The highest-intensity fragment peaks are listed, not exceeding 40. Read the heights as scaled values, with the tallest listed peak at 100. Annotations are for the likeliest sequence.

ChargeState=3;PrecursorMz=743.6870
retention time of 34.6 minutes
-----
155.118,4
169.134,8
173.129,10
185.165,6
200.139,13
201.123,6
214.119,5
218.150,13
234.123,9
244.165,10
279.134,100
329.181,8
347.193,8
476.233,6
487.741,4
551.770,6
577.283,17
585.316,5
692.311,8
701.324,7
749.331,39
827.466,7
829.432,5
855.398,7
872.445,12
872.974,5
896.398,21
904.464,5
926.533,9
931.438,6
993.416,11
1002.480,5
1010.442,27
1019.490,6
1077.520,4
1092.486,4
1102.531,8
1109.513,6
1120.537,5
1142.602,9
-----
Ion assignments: 200.139 [y2-H2O], 201.123 [y2-NH3], 214.119 [int. VN], 218.150 [y2], 329.181 [y3-H2O], 347.193 [y3], 476.233 [y4], 551.770 [b9-H2O 2+], 577.283 [y5], 585.316 [b4], 692.311 [y6], 749.331 [y7], 855.398 [b7-NH3], 896.398 [y8], 993.416 [y9-NH3], 1002.480 [b8-NH3], 1010.442 [y9], 1019.490 [b8], 1092.486 [y10-NH3], 1102.531 [b9-H2O], 1109.513 [y10], 1120.537 [b9]
Top hit: [Carbamyl]-KLYHSEAFTVNFGDTEEAK
Estimated probability: 0.99
Competing matches: -
PTMs: carbamylation on the N-terminus; Molecular formula: C99H145N25O34; Calculated mass: 2228.0386 Da; Source protein: Alpha-1-antitrypsin (SERPINA1, P01009); Measured neutral mass: 2228.039 Da

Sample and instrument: The specimen is from Homo sapiens. Conditions of this sample: material: lung tissue; clinical group: lung squamous cell carcinoma tumor; method: label-free LC-MS/MS, Q Exactive, basic reversed-phase fractionation; fraction: bRPLC fraction 06. Proteolytic enzyme: trypsin. Which fragmentation method? HCD.